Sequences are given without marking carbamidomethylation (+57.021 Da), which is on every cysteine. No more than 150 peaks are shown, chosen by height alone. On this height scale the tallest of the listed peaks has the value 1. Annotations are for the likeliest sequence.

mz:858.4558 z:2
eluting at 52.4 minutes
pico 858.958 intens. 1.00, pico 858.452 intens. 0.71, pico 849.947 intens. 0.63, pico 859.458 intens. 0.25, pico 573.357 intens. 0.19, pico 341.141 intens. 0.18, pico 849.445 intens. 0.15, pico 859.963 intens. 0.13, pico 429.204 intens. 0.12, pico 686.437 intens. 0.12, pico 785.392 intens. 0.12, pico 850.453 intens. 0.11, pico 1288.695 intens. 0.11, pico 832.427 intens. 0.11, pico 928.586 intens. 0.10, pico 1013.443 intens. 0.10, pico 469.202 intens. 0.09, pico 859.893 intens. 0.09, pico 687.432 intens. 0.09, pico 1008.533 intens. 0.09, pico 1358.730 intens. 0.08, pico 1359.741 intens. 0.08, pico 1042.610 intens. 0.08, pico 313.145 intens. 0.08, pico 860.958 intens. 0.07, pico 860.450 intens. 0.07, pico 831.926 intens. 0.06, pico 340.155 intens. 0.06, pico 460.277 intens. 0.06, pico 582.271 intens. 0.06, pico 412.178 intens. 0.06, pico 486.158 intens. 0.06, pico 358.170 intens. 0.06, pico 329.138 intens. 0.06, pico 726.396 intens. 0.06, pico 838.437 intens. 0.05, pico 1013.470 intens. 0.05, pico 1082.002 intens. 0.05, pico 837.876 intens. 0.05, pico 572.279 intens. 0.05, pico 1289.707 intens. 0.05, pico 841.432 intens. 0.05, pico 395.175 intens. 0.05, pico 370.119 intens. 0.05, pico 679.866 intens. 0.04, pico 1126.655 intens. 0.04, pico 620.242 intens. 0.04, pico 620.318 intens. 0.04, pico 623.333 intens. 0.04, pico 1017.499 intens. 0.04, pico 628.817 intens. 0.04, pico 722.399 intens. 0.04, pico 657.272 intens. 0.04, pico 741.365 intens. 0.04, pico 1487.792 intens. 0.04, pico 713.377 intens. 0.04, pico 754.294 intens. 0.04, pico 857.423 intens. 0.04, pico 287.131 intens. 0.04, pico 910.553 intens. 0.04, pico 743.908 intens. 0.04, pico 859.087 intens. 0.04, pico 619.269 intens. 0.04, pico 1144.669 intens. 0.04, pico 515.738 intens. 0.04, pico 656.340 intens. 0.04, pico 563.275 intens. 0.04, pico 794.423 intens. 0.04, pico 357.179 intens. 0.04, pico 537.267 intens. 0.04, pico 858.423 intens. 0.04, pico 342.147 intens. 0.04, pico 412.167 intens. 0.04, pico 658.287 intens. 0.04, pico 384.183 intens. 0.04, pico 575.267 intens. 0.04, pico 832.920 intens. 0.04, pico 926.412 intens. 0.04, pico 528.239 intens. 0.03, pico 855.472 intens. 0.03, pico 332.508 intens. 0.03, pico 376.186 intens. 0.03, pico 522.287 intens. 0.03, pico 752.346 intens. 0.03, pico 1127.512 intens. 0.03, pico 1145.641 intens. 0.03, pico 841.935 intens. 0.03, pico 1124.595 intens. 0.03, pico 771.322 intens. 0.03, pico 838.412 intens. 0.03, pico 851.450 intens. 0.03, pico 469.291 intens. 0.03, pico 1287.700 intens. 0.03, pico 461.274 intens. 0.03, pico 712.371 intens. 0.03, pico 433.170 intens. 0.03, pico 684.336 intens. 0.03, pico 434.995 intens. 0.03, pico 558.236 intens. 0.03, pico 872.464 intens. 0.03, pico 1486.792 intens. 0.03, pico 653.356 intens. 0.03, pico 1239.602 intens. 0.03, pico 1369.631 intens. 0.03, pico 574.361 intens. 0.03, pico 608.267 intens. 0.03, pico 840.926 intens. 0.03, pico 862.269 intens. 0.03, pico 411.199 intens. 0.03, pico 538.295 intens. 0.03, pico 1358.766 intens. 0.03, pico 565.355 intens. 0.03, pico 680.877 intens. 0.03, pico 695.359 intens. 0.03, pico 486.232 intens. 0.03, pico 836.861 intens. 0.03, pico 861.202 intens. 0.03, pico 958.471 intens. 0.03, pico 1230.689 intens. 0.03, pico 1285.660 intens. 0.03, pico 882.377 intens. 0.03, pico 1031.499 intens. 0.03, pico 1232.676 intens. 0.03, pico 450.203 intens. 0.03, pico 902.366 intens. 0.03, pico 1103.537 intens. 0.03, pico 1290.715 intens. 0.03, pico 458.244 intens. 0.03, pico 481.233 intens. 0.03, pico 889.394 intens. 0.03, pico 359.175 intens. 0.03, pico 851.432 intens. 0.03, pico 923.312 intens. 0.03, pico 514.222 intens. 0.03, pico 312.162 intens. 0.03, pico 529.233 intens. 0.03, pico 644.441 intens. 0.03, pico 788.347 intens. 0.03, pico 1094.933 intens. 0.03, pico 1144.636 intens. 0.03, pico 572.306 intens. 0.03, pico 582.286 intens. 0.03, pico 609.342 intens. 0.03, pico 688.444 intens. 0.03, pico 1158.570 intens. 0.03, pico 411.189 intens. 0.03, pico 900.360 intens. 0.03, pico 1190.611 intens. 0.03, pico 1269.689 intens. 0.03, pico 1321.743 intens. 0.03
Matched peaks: 287.131 b3, 340.155 b4-H2O, 341.141 b4-NH3, 342.147 b4-NH3 iso1, 358.170 b4, 359.175 b4 iso1, 411.199 b5-H2O, 412.178 b5-NH3, 429.204 b5, 460.277 y4, 469.202 b6-NH3, 486.232 b6, 573.357 y5, 574.361 y5 iso1, 657.272 b8-NH3, 679.866 y13^2, 686.437 y6, 743.908 y15^2, 771.322 b9-H2O, 794.423 y16^2, 849.445 prec-H2O^2, 849.947 prec-NH3^2, 850.453 prec-NH3^2 iso1, 858.452 prec^2, 858.958 prec^2 iso1, 859.458 prec^2 iso2, 859.963 prec^2 iso3, 900.360 b10-NH3, 910.553 y8-NH3, 1013.443 b11-NH3, 1042.610 y9, 1126.655 y10-NH3, 1230.689 y11, 1239.602 b13-NH3, 1269.689 y12-H2O, 1287.700 y12, 1358.766 y13, 1486.792 y15, 1487.792 y15 iso1
Best hit: QTGAAGSTDQILLEIAK [0.99]
Modifications: none
Formula: C73H126N20O27
Monoisotopic mass: 1714.9101 Da
Mass error: -7.6 ppm
Explained intensity: 51%
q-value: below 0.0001
Measured neutral mass: 1714.897 Da

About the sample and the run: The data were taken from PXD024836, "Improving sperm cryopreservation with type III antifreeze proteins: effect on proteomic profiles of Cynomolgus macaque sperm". Sample conditions: organism: Macaca fascicularis; material: sperm. Digestion of the proteins employed trypsin. Data were collected on timsTOF Pro.